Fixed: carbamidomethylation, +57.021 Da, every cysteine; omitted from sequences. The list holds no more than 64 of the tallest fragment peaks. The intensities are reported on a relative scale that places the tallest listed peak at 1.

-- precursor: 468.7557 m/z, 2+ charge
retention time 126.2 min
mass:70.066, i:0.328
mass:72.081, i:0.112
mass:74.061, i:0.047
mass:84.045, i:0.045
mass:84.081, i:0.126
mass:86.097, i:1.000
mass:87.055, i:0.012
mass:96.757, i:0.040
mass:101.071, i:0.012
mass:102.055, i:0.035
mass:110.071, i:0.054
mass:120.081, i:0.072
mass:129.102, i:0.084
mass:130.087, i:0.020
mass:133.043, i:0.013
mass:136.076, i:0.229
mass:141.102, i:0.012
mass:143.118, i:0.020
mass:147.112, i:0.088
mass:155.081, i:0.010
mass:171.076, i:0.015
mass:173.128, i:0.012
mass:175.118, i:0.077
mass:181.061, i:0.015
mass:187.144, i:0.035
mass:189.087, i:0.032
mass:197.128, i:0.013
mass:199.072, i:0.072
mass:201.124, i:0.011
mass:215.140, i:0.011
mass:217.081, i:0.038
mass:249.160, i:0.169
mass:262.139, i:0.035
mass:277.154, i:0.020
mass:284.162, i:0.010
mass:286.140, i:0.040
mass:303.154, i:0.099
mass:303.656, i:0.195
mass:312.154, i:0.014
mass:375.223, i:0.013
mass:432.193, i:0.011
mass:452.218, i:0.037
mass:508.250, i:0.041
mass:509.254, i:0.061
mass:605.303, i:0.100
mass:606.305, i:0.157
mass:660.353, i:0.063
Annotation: 147.112 y1, 262.139 y2, 375.223 y3, 660.353 y6, 277.154 b2, 129.102 y1-18, 130.087 y1-17, 249.160 a2, 286.140 int. ADV, 72.081 immonium V, 84.081 immonium K-17, 86.097 immonium L/I, 136.076 immonium Y
Sequence: LYADVIDK - 90%
Modified residues: none
Elemental formula: C43H69N9O14
Error: +0.5 ppm
Share of listed intensity explained: 53%
Bond coverage: 4 of 7
From protein: long-chain-fatty-acid--CoA ligase (TRIADDRAFT_49993, B3RRR3)
Neutral mass: 935.497 Da
Residues whose order the peaks leave open: L1-Y2, A3-V5

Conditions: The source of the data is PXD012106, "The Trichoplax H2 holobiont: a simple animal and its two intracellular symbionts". organism=Trichoplax sp. H2. Experimental condition: material: whole animals. Protease for the digest: trypsin. Instrument: Q Exactive (fragmentation by HCD).